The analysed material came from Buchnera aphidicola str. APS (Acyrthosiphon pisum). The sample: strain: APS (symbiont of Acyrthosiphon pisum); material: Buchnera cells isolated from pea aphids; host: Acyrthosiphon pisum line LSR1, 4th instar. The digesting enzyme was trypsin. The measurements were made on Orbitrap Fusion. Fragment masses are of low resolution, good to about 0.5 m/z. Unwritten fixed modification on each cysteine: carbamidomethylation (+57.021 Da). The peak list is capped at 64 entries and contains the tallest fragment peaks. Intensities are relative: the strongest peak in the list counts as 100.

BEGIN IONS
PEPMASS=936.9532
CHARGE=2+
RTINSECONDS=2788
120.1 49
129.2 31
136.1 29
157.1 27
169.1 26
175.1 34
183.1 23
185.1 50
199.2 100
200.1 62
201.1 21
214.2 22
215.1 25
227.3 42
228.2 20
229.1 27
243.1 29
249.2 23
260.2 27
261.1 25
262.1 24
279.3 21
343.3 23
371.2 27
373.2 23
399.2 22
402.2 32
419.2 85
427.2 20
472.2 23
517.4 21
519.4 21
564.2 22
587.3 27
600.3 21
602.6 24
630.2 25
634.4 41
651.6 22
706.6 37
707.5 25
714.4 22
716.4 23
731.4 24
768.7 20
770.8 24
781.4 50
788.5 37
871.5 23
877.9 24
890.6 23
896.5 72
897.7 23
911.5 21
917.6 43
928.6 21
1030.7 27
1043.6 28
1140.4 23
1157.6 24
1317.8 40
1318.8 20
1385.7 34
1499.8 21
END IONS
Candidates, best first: {"IIFNNNNFDFSQPFR": "99%"}
Monoisotopic mass: 1871.8955 Da | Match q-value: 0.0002 | Order not shown by the fragments: S11-Q12, P13-F14
Assigned peaks: F immonium 120.1; y1-H2O 157.1; y1 175.1; a2 199.2; b2 227.3; y3-NH3 402.2; y3 419.2; y5 634.4; b6 716.4; y6 781.4; y14-H2O(2+) 871.5; y7 896.5; y7 13C 897.7; y8 1043.6; y9 1157.6; y11 1385.7; y12 1499.8